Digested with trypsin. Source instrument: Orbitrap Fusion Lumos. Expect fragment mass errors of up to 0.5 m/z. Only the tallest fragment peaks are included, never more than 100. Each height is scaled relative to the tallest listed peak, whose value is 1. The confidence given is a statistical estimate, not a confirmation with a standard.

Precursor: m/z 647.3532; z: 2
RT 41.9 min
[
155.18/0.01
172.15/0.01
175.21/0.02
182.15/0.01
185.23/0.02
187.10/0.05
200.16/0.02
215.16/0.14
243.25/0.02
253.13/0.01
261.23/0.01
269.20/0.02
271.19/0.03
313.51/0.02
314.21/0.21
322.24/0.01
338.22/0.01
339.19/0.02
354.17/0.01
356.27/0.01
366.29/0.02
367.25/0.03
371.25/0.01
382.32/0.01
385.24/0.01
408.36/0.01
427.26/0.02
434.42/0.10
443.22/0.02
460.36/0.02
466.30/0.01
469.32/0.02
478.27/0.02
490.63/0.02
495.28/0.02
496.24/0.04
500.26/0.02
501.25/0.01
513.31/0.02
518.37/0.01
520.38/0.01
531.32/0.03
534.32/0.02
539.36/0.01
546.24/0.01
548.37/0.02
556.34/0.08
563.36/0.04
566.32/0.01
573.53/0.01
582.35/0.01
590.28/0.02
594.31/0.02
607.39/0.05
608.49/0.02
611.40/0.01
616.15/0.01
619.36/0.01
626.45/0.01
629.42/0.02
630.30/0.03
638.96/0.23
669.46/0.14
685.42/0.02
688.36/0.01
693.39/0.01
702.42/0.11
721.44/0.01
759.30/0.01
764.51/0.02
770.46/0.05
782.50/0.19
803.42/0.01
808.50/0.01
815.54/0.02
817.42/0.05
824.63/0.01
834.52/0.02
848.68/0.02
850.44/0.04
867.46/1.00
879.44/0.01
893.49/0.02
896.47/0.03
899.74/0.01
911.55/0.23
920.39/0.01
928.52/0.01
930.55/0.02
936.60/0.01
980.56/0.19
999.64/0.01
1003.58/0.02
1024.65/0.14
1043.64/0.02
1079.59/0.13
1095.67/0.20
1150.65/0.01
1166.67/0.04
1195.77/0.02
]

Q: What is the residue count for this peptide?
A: Its length is 10 residues.

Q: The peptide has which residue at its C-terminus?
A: Arginine (R)

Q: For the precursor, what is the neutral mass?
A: The calculation (m/z − 1.00728) × 2 returns 1292.692 Da.

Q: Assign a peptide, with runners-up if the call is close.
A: DVVIPYFWVR
Confidence: 0.99

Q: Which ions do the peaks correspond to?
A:
187.10	a2
215.16	b2
314.21	b3
427.26	b4
434.42	y6++
607.39	y4
608.49	y4 isotope
669.46	b6-H2O
770.46	y5
817.42	b7-NH3
850.44	y6-NH3
867.46	y6
980.56	y7
1079.59	y8

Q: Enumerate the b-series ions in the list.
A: b2, b3 and b4.

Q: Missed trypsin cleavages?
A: No site was missed.